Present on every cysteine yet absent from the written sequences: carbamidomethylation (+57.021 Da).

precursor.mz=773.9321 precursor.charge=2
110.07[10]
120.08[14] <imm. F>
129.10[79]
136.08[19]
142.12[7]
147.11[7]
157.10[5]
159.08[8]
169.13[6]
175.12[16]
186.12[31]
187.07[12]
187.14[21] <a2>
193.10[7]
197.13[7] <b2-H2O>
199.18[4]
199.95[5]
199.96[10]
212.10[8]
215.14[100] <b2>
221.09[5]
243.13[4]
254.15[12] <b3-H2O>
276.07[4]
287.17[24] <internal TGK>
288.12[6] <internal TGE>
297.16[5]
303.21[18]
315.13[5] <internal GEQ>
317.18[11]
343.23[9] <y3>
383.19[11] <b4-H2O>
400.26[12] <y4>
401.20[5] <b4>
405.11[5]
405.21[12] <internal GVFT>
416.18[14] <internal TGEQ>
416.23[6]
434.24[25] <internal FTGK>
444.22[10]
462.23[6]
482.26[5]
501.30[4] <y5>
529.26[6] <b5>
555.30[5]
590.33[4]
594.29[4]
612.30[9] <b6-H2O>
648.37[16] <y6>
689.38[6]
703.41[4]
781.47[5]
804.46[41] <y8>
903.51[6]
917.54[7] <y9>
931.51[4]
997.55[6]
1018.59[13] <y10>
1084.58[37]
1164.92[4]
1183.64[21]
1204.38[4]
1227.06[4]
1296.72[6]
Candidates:
1. LTGEQTIGVFTGKPV | 0.99
Formula: C70H115N17O22; Precursor mass error: +6.1 ppm; Share of listed intensity explained: 46%; Source protein: Glutamate dehydrogenase (gluD, A0A0B7GUB4); Precursor neutral mass: 1545.850 Da; Peptide ends: one end was not made by the enzyme; Residues whose order the peaks leave open: L1-T2, G3-E4, G8-V9, K13-V15

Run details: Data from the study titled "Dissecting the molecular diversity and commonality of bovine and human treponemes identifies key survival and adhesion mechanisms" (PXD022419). Sample details: organism: Treponema phagedenis; material: cell pellet. Enzyme used for proteolysis: trypsin. Instrument = Q Exactive.